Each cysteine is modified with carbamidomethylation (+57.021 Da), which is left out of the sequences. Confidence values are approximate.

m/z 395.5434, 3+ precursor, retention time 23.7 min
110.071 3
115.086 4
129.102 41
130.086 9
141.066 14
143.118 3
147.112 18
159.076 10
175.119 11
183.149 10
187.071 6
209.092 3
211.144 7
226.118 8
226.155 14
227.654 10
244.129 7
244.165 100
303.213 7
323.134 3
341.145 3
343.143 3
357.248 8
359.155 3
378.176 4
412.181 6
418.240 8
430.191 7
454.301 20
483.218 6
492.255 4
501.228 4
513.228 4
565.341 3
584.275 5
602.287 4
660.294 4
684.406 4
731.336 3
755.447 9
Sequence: ADDKATEPLPK (0.99)
Modified residues: none | Elemental formula: C51H85N13O19 | Mass error: -0.1 ppm | Intensity explained: 72% | Observed mass: 1183.608 Da | Residues the ladder does not order: A1-D2, D3-K4, T6-E7
Annotated peaks: 129.102 y1-H2O | 130.086 y1-NH3 | 147.112 y1 | 159.076 a2 | 183.149 int(PL-CO) | 187.071 b2 | 211.144 int(PL) | 226.155 y2-H2O | 227.654 y4++ | 244.129 int(DK) | 244.165 y2 | 357.248 y3 | 359.155 int(DDK) | 412.181 b4-H2O | 430.191 b4 | 454.301 y4 | 483.218 b5-H2O | 501.228 b5

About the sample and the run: Source species: Homo sapiens. The sample: clinical group: histologically normal; time: adult; material: pancreas; extract: SDS-PAGE gel protein fractionation; method: gel fractionation, LTQ Orbitrap Elite; fraction: 15. Fragmented by HCD.